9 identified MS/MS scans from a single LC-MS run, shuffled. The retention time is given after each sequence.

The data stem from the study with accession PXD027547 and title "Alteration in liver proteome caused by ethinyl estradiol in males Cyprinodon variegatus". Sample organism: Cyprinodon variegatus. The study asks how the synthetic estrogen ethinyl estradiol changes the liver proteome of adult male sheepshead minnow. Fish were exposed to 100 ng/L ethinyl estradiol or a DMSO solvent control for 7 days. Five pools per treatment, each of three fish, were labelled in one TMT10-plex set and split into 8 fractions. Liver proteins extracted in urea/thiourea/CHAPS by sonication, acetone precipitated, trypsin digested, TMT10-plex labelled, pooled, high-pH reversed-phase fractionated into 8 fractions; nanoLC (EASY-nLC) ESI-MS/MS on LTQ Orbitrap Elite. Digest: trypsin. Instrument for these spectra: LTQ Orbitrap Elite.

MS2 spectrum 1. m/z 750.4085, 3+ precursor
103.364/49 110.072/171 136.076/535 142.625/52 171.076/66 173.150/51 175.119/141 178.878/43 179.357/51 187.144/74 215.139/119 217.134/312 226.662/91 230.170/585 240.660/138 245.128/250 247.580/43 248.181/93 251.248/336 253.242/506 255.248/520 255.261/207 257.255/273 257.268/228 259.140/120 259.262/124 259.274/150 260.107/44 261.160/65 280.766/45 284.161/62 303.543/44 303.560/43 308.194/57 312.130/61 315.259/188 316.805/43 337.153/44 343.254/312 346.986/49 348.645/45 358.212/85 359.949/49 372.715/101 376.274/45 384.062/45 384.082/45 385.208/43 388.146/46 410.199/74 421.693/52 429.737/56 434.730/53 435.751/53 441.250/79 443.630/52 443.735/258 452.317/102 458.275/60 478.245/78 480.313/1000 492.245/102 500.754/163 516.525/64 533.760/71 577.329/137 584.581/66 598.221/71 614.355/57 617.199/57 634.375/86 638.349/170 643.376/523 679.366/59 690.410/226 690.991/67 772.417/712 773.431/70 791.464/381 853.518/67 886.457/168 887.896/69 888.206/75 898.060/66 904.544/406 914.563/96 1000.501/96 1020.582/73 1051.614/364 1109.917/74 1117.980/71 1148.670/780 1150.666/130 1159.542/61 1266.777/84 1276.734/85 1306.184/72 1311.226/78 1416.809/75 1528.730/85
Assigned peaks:
ion	m/z
y1 +R	175.119
y5	577.329
y6 +I	690.410
y7 +T	791.464
y8 +L	904.544
y9 +F	1051.614
y10 +P	1148.670
b1 +(tmt)-I	343.254
b2 +H	480.313
b2 2+	240.660
b3 +Y	643.376
b4 +E	772.417
b5 +N	886.457
b5 2+	443.735
b6 +N	1000.501
b6 2+	500.754
y2-NH3	259.140
y4-H2O	458.275
b5-H2O 2+	434.730
b6-NH3 2+	492.245
a1	315.259
a2	452.317
int. LT-CO	187.144
int. LT	215.139
int. PF-CO	217.134
int. PF	245.128
int. FL	261.160
int. PFL	358.212
H immonium	110.072
Y immonium	136.076
tag ion	230.170
Likeliest peptide: (tmt)-IHYENNTPFLTITSITR (99%)
RT (min): 131.9

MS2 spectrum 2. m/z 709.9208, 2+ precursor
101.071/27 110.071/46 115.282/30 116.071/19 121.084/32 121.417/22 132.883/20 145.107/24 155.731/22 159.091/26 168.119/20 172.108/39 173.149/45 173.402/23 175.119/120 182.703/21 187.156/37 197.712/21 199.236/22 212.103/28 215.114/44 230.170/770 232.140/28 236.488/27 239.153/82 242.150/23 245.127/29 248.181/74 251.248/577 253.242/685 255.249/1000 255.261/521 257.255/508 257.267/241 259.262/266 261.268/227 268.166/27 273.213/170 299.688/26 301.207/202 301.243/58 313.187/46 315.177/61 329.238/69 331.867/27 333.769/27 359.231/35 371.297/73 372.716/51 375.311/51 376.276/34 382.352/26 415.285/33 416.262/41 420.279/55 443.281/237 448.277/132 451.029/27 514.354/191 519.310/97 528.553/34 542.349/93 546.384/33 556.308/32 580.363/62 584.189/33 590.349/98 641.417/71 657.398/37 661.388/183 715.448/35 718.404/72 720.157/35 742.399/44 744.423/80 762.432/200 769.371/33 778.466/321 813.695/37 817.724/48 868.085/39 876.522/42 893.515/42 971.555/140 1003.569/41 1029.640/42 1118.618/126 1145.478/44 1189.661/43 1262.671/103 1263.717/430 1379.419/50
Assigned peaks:
ion	m/z
y1 +R	175.119
y2 +G	232.140
y4 +AI	416.262
y6 +IQ	657.398
y10	971.555
y11 +F	1118.618
b1 +(tmt)-A	301.207
b2 +F	448.277
b3 +A	519.310
b4 +A	590.349
b5 +A	661.388
b6 +T	762.432
b8 +IQ	1003.569
y2-NH3	215.114
b6-H2O	744.423
a1	273.213
a2	420.279
Q immonium	101.071
tag ion	230.170
Likeliest peptide: (tmt)-AFAAATIQAIGR (99%)
RT (min): 119.1

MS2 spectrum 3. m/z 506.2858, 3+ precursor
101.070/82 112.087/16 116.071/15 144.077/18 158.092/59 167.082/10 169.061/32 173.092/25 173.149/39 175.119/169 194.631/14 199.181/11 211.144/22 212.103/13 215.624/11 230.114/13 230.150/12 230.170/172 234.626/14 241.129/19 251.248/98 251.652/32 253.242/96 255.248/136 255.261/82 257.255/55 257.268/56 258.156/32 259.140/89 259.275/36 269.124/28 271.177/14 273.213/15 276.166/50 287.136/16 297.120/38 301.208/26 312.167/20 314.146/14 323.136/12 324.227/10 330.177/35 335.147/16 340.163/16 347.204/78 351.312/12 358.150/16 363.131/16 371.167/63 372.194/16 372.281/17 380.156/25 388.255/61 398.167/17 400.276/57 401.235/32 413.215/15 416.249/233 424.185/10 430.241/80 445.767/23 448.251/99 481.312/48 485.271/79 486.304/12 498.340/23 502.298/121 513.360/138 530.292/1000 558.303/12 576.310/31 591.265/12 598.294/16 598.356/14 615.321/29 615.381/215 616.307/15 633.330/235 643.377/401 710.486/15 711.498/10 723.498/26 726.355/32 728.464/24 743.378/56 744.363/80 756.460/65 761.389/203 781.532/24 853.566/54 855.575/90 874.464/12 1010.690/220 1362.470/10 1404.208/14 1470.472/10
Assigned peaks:
ion	m/z
y1 +R	175.119
y2 +T	276.166
y3 +A	347.204
y4 +T	448.251
y5 +Q	576.310
y6 +G	633.330
y7 +Q	761.389
b1 +(tmt)-W	416.249
b2 +N	530.292
b3 +L	643.377
b4 +L	756.460
y1-NH3	158.092
y2-H2O	258.156
y2-NH3	259.140
y3-NH3	330.177
y4-H2O	430.241
y4-H2O 2+	215.624
y5-H2O	558.303
y6-H2O	615.321
y6-NH3	616.307
y7-H2O	743.378
y7-NH3	744.363
y7-H2O 2+	372.194
a1	388.255
a2	502.298
a3	615.381
a4	728.464
int. TA	173.092
int. QT-H2O	212.103
int. QT	230.114
int. GQT-H2O	269.124
int. GQT	287.136
int. QGQ	314.146
Q immonium	101.070
R-NH3 immonium	112.087
tag ion	230.170
Likeliest peptide: (tmt)-WNLLQGQTATR (99%)
RT (min): 114.6

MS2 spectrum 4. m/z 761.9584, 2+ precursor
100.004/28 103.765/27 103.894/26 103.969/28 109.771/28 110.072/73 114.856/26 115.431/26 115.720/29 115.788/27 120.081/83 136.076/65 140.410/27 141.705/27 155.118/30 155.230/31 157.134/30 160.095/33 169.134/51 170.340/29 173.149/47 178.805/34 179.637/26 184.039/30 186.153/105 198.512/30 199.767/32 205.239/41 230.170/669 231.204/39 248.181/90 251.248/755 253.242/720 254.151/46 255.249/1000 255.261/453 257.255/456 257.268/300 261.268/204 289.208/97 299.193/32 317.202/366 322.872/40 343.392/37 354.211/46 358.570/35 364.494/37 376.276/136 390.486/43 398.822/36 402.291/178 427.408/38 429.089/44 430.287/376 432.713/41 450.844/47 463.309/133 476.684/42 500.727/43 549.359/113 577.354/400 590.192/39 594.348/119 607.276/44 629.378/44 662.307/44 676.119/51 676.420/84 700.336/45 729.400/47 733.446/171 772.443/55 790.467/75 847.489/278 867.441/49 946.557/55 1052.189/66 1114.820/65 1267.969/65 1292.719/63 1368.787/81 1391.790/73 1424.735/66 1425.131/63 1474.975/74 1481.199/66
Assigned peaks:
ion	m/z
y1 +K(tmt)	376.276
y2 +S	463.309
y3 +M	594.348
y5 +PV	790.467
y6 +G	847.489
y7 +V	946.557
b1 +(tmt)-S	317.202
b2 +L	430.287
b3 +F	577.354
b4 +V	676.420
b5 +G	733.446
a1	289.208
a2	402.291
a3	549.359
int. VGP	254.151
F immonium	120.081
tag ion	230.170
Likeliest peptide: (tmt)-SLFVGPVMSK(tmt) (99%)
RT (min): 131.1

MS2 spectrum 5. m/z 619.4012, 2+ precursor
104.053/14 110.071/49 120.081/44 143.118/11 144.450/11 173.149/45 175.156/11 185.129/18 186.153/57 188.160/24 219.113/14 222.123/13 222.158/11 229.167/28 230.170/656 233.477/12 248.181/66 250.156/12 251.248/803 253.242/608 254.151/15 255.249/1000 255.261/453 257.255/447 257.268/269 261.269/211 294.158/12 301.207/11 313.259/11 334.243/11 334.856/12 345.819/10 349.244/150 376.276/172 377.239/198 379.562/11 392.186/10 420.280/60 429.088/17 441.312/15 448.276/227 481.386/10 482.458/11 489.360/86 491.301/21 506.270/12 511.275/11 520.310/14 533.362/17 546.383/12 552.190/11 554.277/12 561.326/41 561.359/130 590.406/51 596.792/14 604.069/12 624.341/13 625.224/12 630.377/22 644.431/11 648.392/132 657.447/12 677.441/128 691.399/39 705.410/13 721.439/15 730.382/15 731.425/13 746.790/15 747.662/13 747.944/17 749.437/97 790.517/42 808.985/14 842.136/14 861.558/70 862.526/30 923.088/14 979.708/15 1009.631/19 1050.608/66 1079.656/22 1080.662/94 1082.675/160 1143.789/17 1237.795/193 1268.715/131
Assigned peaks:
ion	m/z
y1 +K(tmt)	376.276
y2 +L	489.360
y3 +T	590.406
y4 +S	677.441
y5 +L	790.517
y6 +A	861.558
b1 +(tmt)-F	377.239
b2 +A	448.276
b3 +L	561.359
b4 +S	648.392
b5 +T	749.437
b6 +L	862.526
b4-H2O	630.377
b5-H2O	731.425
a1	349.244
a2	420.280
a3	533.362
prec	1237.795
F immonium	120.081
tag ion	230.170
Likeliest peptide: (tmt)-FALSTLK(tmt) (99%)
RT (min): 120.9

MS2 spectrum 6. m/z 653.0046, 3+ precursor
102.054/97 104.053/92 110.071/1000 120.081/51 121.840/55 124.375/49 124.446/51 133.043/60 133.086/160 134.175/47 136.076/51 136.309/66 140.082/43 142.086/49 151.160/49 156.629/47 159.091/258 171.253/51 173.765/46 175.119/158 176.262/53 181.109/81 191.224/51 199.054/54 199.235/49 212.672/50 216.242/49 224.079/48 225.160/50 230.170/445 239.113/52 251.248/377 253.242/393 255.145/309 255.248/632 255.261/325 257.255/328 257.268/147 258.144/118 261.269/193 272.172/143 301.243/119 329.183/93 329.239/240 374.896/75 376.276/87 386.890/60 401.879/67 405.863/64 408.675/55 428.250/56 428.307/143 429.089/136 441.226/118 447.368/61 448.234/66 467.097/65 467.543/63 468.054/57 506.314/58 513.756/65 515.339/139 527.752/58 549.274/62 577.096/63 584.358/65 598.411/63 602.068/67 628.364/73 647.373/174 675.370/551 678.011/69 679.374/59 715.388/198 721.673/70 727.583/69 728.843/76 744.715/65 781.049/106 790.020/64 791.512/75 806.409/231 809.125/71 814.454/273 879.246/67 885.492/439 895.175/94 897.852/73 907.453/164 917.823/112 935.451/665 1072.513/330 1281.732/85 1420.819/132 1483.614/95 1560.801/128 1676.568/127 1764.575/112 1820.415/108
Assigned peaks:
ion	m/z
y1 +R	175.119
y2 +P	272.172
y6	715.388
y7 +V	814.454
y8 +A	885.492
b1 +(tmt)-V	329.239
b2 +V	428.307
b3 +S	515.339
b4 +C(cam)	675.370
b5 +M	806.409
b6 +E	935.451
b7 +H	1072.513
y2-NH3	255.145
y3-NH3	441.226
b7-H2O 2+	527.752
a1	301.243
a4	647.373
a6	907.453
int. AVS	258.144
int. AVSA	329.183
E immonium	102.054
M immonium	104.053
H immonium	110.071
C(cam) immonium	133.043
W immonium	159.091
tag ion	230.170
Likeliest peptide: (tmt)-VVSC(cam)MEHAVSAVWPR (99%)
RT (min): 142.7

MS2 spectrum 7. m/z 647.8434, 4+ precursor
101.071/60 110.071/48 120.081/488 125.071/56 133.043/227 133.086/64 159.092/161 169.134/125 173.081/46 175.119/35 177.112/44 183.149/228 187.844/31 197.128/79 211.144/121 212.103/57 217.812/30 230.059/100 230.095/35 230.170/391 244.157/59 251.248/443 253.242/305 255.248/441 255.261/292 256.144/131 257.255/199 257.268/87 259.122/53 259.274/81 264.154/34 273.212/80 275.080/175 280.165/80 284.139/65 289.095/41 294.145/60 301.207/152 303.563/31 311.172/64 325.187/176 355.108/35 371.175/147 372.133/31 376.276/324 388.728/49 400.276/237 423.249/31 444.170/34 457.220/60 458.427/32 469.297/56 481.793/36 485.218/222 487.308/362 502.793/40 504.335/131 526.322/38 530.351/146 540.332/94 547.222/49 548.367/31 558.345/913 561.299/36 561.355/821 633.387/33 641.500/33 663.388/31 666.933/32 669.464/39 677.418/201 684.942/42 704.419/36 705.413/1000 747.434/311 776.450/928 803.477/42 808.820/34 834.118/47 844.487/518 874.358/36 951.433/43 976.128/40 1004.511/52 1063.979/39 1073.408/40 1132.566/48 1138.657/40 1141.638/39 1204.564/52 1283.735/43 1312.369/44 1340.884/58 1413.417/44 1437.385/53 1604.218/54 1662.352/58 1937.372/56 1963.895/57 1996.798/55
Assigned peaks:
ion	m/z
y1 +K(tmt)	376.276
y2 +Q	504.335
y3 +G	561.355
y4 +W	747.434
y5 +P	844.487
y6 +C(cam)	1004.511
y7 +Q	1132.566
b1 +(tmt)-A	301.207
b2 +V	400.276
b3 +S	487.308
b4 +A	558.345
b5 +F	705.413
b6 +A	776.450
y2-NH3 2+	244.157
b3-H2O	469.297
b4-H2O	540.332
a1	273.212
a4	530.351
a5	677.418
int. PV-CO	169.134
int. PI-CO	183.149
int. PV	197.128
int. PI	211.144
int. NP	212.103
int. PW-CO	256.144
int. C(cam)N	275.080
int. PW	284.139
int. QC(cam)	289.095
int. NPV	311.172
int. PVQ	325.187
int. PIC(cam)	371.175
int. C(cam)NP	372.133
int. C(cam)PW	444.170
int. PIC(cam)N	485.218
Q immonium	101.071
F immonium	120.081
C(cam) immonium	133.043
W immonium	159.092
tag ion	230.170
Likeliest peptide: (tmt)-AVSAFAPIC(cam)NPVQC(cam)PWGQK(tmt) (99%)
RT (min): 147.2

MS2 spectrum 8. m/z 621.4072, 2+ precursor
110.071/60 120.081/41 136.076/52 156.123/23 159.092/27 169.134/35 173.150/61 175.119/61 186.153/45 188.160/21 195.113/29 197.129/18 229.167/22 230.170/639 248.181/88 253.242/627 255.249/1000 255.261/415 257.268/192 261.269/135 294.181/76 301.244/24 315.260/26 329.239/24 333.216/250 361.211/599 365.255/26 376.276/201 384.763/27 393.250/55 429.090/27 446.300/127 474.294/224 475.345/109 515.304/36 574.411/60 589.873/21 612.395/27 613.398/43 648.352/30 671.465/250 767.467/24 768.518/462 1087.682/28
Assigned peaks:
ion	m/z
y1 +K(tmt)	376.276
y2 +V	475.345
y3 +V	574.411
y4 +P	671.465
y5 +P	768.518
y5 2+	384.763
b1 +(tmt)-M	361.211
b2 +I	474.294
b5 +PPV	767.467
a1	333.216
a2	446.300
prec-H2O 2+	612.395
int. PPV	294.181
int. PPVV	393.250
tag ion	230.170
Likeliest peptide: (tmt)-MIPPVVK(tmt) (99%)
RT (min): 111.2

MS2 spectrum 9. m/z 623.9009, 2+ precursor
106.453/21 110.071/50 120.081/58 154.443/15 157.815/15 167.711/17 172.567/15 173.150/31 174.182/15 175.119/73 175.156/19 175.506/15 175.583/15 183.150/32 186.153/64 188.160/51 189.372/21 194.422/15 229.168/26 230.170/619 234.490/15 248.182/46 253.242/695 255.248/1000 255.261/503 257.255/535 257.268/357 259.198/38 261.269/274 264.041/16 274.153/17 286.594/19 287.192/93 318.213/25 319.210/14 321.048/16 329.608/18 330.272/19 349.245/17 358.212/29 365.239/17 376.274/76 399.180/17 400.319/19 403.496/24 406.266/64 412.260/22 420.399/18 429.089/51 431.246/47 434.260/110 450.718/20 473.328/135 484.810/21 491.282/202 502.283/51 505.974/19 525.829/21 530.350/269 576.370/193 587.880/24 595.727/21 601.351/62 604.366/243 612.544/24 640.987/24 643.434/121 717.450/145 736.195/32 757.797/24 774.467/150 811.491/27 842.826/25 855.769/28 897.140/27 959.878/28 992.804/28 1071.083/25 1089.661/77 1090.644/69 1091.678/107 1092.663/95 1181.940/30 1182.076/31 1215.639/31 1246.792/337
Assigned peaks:
ion	m/z
y1 +K(tmt)	376.274
y2 +P	473.328
y3 +G	530.350
y4 +L	643.434
b1 +(tmt)-G	287.192
b2 +F	434.260
b3 +G	491.282
b4 +I	604.366
b5 +L	717.450
b6 +G	774.467
a1	259.198
a2	406.266
a4	576.370
prec	1246.792
F immonium	120.081
tag ion	230.170
Likeliest peptide: (tmt)-GFGILGPK(tmt) (99%)
RT (min): 119.5